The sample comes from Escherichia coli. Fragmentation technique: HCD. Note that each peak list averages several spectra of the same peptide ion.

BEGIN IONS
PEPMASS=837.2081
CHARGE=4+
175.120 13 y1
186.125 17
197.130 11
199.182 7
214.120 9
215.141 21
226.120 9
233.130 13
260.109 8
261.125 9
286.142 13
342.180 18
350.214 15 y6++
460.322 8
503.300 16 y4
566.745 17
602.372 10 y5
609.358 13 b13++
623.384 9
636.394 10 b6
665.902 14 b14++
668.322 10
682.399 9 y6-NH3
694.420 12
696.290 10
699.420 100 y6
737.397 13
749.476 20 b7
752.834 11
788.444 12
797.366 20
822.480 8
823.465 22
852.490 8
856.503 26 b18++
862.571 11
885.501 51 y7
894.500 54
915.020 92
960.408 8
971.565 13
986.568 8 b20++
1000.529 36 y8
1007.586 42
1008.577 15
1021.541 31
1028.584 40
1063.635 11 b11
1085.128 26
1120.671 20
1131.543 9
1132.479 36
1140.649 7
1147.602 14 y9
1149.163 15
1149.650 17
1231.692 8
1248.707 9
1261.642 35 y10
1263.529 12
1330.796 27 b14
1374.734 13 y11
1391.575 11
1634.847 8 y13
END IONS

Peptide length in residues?
The peptide is 31 residues long.

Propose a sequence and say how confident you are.
HKGSILIISGGPGLPGINPYINFDWPVTNLR
Conf.: 99%